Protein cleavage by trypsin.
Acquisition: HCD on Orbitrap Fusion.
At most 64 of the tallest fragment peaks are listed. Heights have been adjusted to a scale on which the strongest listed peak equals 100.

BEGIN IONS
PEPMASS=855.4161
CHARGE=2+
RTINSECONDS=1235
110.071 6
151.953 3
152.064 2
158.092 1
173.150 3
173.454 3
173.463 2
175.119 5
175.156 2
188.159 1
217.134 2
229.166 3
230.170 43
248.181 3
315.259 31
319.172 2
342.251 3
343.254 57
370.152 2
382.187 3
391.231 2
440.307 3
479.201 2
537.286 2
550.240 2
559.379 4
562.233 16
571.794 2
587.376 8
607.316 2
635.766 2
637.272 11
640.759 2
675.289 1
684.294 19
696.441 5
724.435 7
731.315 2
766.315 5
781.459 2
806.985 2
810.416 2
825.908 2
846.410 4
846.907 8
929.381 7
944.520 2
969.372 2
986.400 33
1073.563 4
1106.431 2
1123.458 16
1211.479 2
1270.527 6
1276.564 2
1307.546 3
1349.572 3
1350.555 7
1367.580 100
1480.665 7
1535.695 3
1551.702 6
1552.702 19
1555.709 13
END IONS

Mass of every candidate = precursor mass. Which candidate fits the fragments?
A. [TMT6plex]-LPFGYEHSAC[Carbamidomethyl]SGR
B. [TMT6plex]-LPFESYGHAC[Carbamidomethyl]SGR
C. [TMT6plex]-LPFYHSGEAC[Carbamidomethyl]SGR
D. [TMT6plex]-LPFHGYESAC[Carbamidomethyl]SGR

Selected: D, [TMT6plex]-LPFHGYESAC[Carbamidomethyl]SGR. In terms of matched b and y ions, the counts are 17 for A, 14 for B, 14 for C and 22 for D.

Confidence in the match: high
Explained peaks: 110.071 is Imm-H | 158.092 is y1-NH3 | 175.119 is y1 | 230.170 is cleaved tag | 315.259 is a1 | 319.172 is y3 | 343.254 is b1 | 382.187 is int. PFH | 440.307 is b2 | 479.201 is y4 | 537.286 is b7 2+ | 550.240 is y5 | 559.379 is a3 | 562.233 is y10 2+ | 571.794 is b8-H2O 2+ | 587.376 is b3 | 607.316 is b9-H2O 2+ | 635.766 is y11 2+ | 637.272 is y6 | 675.289 is y12-H2O 2+ | 684.294 is y12 2+ | 696.441 is a4 | 724.435 is b4 | 731.315 is int. PFHGYE | 766.315 is y7 | 781.459 is b5 | 846.410 is prec-H2O 2+ | 846.907 is prec-NH3 2+ | 929.381 is y8 | 944.520 is b6 | 969.372 is y9-NH3 | 986.400 is y9 | 1073.563 is b7 | 1106.431 is y10-NH3 | 1123.458 is y10 | 1270.527 is y11 | 1349.572 is y12-H2O | 1350.555 is y12-NH3 | 1367.580 is y12